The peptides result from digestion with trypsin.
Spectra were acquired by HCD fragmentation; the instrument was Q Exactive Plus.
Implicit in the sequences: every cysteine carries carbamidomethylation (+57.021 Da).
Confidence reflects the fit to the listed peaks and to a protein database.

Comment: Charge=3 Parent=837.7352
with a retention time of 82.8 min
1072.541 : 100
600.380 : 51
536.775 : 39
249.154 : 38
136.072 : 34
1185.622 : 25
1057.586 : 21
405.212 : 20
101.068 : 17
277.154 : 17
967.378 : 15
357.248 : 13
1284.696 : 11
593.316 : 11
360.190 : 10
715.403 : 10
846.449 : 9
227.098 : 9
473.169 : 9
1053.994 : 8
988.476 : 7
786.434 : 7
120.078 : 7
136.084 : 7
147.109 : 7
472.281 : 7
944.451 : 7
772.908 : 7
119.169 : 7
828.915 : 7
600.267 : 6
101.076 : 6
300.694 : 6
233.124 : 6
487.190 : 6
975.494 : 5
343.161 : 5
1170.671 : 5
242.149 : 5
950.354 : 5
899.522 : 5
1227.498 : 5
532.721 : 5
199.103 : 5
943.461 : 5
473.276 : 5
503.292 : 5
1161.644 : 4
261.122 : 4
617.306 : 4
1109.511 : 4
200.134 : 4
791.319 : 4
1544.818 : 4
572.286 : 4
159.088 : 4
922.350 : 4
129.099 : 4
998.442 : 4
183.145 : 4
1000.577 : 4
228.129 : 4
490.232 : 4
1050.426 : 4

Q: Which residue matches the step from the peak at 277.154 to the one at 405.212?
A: The two peaks differ by 128.058; this matches glutamine (Q), residue mass 128.059.

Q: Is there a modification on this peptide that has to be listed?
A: No, nothing to report.

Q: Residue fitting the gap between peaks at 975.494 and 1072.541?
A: Taking the difference yields 97.047, in agreement with proline (P), residue mass 97.053.

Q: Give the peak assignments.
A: 242.149 -> int(LQ), 261.122 -> int(PY), 277.154 -> b2, 300.694 -> y5^2, 360.190 -> int(PYV), 405.212 -> b3, 473.169 -> int(PEMD), 473.276 -> int(PYVI), 536.775 -> y9^2, 593.316 -> y10^2, 600.380 -> y5, 715.403 -> y6, 772.908 -> y13^2, 846.449 -> y7, 950.354 -> b8-NH3, 967.378 -> b8, 975.494 -> y8, 988.476 -> y17^2, 1053.994 -> y18^2, 1072.541 -> y9, 1109.511 -> y19-NH3^2, 1185.622 -> y10, 1227.498 -> b10, 1284.696 -> y11, 1544.818 -> y13

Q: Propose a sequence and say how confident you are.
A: YLQMSDDNPYVIPEMDPSLRK
Posterior probability: 99%
Alternative assignments: -

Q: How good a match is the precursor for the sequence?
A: Error in ppm: +0.6 (calculated m/z 837.7347).

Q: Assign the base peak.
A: Peak m/z 1072.541 -> y9: the last 9 residues (PEMDPSLRK), charge 1+.

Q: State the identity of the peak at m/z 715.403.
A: The signal at m/z 715.403 corresponds to y6, namely the last 6 residues (DPSLRK), charge 1+.